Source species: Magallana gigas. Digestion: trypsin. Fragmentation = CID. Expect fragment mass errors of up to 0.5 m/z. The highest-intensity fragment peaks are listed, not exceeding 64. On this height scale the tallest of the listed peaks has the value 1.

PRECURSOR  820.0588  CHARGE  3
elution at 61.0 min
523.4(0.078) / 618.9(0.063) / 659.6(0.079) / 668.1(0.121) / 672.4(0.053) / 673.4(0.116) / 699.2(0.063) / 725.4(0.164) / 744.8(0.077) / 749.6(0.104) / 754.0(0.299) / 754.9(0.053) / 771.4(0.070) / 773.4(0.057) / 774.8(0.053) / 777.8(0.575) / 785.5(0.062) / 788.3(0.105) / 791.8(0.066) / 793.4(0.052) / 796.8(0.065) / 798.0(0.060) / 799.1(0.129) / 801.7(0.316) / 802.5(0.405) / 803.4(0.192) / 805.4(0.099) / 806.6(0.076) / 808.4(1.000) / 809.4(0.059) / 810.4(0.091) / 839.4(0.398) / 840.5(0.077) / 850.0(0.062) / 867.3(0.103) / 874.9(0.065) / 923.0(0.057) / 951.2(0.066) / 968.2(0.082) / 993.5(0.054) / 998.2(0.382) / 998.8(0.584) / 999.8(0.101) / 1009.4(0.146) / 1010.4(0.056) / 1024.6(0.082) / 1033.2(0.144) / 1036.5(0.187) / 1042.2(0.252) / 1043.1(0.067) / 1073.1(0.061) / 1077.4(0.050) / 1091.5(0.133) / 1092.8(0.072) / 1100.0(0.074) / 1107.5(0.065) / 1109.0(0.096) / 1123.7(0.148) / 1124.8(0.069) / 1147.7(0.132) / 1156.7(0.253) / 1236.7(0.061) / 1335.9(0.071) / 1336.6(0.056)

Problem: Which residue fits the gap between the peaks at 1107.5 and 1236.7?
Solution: The match is glutamate (E): gap 129.2, residue mass 129.0.

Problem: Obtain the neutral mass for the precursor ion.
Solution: 2457.155 Da [(m/z − 1.00728) × 3].

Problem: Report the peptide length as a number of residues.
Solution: Number of residues: 20.

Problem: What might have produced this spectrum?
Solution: EIWETRYEEVNGINSDFTQK
Estimated probability: 0.99
Other contenders: none in contention

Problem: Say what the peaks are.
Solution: y7+ (839.4) | b12++ (754.0) | b19++ (1156.7) | b17++ (1042.2) | y6+ (725.4) | y10+ (1123.7) | y9+ (1009.4) | b17-H2O++ (1033.2) | b19-H2O++ (1147.7) | b14++ (867.3) | y18++ (1109.0) | b13++ (810.4) | y4+ (523.4) | y7+ 13C (840.5) | b18++ (1092.8) | y10+ 13C (1124.8) | y16++ (951.2) | b8+ (1107.5) | b9++ (618.9) | b9+ (1236.7) | y9+ 13C (1010.4)

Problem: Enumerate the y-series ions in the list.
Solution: y4, y6, y7, y9, y10, y16 and y18.

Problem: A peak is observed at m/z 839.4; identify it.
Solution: Assignment for m/z 839.4: y7+, i.e. the last 7 residues (NSDFTQK), charge 1+.

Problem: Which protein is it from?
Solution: Uncharacterized protein (A0A8W8KR02), residues 47 to 66; it is shared, with other genes numbering 1.